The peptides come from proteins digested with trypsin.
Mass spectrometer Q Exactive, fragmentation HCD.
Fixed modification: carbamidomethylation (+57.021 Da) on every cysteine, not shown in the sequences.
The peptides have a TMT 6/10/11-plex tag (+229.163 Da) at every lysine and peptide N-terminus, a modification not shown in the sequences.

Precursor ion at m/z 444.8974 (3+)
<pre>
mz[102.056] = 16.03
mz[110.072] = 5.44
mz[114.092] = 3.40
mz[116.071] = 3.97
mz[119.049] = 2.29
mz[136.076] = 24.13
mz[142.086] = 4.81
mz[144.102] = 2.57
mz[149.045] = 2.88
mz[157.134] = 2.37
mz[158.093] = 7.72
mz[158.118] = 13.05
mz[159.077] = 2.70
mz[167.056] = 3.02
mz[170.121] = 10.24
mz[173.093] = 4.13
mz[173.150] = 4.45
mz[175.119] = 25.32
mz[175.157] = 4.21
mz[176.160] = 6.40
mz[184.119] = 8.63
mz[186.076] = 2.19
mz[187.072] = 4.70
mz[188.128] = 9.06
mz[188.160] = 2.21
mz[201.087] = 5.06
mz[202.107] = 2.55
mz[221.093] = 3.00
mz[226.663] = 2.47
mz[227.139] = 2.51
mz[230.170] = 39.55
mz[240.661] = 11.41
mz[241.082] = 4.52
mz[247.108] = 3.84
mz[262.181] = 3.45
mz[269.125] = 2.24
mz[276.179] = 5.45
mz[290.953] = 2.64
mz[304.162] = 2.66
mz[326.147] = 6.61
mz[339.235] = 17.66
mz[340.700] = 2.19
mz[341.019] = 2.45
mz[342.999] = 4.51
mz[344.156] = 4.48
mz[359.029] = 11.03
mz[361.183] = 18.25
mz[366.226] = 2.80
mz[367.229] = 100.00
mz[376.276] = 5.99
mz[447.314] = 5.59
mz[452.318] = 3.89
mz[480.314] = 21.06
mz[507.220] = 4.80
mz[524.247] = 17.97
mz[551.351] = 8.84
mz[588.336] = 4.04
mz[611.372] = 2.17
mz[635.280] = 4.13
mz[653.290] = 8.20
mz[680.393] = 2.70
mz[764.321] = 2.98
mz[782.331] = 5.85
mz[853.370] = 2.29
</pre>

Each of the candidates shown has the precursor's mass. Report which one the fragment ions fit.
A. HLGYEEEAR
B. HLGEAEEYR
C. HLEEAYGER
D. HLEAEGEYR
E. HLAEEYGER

E = HLAEEYGER. Matches among the b and y ions: 6 for A, 6 for B, 9 for C, 10 for D and 15 for E.

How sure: secure
Peak assignments: 102.056 Imm-E | 110.072 Imm-H | 136.076 Imm-Y | 158.093 y1-NH3 | 159.077 internal GE-CO | 173.093 internal AE-CO | 175.119 y1 | 184.119 b1^2 | 187.072 internal GE | 201.087 internal AE | 221.093 internal YG | 230.170 tag ion | 240.661 b2^2 | 276.179 b3^2 | 304.162 y2 | 339.235 a1 | 340.700 b4^2 | 344.156 y3-NH3 | 361.183 y3 | 367.229 b1 | 452.318 a2 | 480.314 b2 | 507.220 y4-NH3 | 524.247 y4 | 551.351 b3 | 635.280 y5-H2O | 653.290 y5 | 680.393 b4 | 764.321 y6-H2O | 782.331 y6 | 853.370 y7